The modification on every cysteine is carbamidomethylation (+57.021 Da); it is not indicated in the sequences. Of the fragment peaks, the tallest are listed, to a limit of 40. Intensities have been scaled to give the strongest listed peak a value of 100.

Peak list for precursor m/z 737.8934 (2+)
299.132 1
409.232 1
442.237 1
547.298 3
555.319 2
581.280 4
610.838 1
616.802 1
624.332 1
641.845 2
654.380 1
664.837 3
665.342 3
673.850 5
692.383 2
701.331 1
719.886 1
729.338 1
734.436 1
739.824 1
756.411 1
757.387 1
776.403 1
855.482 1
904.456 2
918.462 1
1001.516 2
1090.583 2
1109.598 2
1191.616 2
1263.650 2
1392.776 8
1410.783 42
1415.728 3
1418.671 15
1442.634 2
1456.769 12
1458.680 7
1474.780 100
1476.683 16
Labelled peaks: y4 442.237, y5 +L 555.319, y6 +V 654.380, b10 1090.583, b11 +T 1191.616, b12++ +H 664.837, p 1474.780, b12++ M+1 665.342
Shortlist: {"RPSAYM(ox)VVLGTHK": "90%"}
Chemical formula: C65H107N19O18S | Share of listed intensity explained: 44% | Bonds covered: 6 of 12 | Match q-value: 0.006 | From protein: Plasminogen (LOC115174819, A0A673Z8P0) | Location: 650-662 | Order not shown by the fragments: R1-V7

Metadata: The digesting enzyme was trypsin. MS used: timsTOF Pro.